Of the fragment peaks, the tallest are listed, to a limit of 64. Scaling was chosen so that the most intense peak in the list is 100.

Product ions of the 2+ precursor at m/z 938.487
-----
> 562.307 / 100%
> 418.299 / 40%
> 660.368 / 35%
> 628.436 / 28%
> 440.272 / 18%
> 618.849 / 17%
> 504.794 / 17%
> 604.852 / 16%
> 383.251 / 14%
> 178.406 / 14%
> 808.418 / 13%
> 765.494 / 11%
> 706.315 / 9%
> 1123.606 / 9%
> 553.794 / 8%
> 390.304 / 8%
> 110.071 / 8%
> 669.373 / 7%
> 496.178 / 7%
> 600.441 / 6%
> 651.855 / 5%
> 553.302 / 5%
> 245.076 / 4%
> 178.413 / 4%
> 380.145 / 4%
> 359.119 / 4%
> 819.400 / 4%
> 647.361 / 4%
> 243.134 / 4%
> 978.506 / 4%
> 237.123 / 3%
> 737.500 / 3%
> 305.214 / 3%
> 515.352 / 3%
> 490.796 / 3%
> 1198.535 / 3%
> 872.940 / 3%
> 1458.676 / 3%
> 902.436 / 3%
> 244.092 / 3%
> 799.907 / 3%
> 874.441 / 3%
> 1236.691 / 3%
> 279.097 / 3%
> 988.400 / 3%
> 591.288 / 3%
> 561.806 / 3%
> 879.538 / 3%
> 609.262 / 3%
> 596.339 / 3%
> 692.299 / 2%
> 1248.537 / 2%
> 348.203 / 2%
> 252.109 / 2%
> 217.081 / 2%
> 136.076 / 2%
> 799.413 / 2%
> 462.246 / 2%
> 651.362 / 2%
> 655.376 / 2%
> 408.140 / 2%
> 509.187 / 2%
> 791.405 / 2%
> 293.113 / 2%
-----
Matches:
#1 [+304.2071]-IPIHNEDITYDEL, high, 99%
Elemental formula: C78[13C]7H131N17[15N]2O28; Calculated monoisotopic mass: 1874.9586 Da; Share of listed intensity explained: 77%; Bonds covered: 11 of 12; Organism: Homo sapiens; Specificity: one end was not made by the enzyme; Order not shown by the fragments: Y10-D11
Fragment matches: 110.071 is H immonium, 136.076 is Y immonium, 217.081 is int ED-CO, 243.134 is y2-H2O, 244.092 is int NE, 245.076 is int ED, 252.109 is int HN, 279.097 is int YD, 305.214 is cleaved tag, 348.203 is int PIH, 359.119 is int NED, 380.145 is int TYD, 390.304 is a1, 408.140 is int YDE, 418.299 is b1, 462.246 is int PIHN, 496.178 is int HNED, 504.794 is b6++, 509.187 is int TYDE, 515.352 is b2, 553.302 is b7-H2O++, 553.794 is b7-NH3++, 562.307 is b7++, 591.288 is int PIHNE, 600.441 is a3, 618.849 is b8++, 628.436 is b3, 660.368 is b9-H2O++, 669.373 is b9++, 706.315 is int PIHNED, 737.500 is a4, 765.494 is b4, 799.413 is b11-H2O++, 799.907 is b11-NH3++, 808.418 is b11++, 872.940 is b12++, 879.538 is b5, 1123.606 is b7, 1236.691 is b8, 1248.537 is y10, 1458.676 is y12

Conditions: Biological source: Homo sapiens. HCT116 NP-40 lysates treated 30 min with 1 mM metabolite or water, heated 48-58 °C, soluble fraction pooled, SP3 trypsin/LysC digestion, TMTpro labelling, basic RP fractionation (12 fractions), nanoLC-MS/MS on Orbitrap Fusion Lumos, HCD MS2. Experimental condition: strain: HCT116; material: cell lysate; extract: soluble fraction after 48-58 °C heat gradient; multiplexed treatments: water control, O-acetyl-ADP-ribose, ADP-ribose, nicotinamide, NAD, AMP (1 mM each). The proteins had been digested by trypsin. Note that the data were acquired on Orbitrap Fusion Lumos with HCD fragmentation.